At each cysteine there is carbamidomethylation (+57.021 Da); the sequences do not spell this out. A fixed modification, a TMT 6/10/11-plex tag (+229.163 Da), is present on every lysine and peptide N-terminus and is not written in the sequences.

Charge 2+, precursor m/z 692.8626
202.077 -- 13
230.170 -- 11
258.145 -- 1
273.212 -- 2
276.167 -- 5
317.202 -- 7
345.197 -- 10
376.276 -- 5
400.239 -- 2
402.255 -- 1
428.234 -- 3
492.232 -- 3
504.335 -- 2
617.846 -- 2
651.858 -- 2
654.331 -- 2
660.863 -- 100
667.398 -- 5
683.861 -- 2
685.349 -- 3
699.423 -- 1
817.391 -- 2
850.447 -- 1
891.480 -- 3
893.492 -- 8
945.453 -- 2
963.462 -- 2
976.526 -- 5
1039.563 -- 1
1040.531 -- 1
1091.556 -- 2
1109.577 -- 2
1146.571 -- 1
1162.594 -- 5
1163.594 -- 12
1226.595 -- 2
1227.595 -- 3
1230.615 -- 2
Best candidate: DM(ox)PEYQK
Posterior probability: 99%
Calculated monoisotopic mass: 1383.7110 Da | Error: -0.3 ppm | Backbone bonds with an ion: 5 of 6 | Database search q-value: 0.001 | Neutral mass: 1383.711 Da | Order not shown by the fragments: P3-E4
Identified fragments:
y1+: 376.276
y2+: 504.335
y3+: 667.398
y5+: 893.492
y6+: 1040.531
b1+: 345.197
b2+: 492.232
y6-CH4SO+: 976.526
b2-CH4SO+: 428.234
b4-CH4SO+: 654.331
b5-CH4SO+: 817.391
b6-CH4SO+: 945.453
a1+: 317.202
p-CH4SO++: 660.863
p-H2O++: 683.861
cleaved tag: 230.170

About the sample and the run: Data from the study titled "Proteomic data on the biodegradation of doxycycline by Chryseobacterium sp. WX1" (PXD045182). Sample species: Chryseobacterium sp. P567. Recorded for this sample: strain: WX1; material: cells; time: 24 h; medium: doxycycline degradation medium. The protein sample was treated with trypsin for digestion. Data were collected with HCD fragmentation on Orbitrap Exploris 480.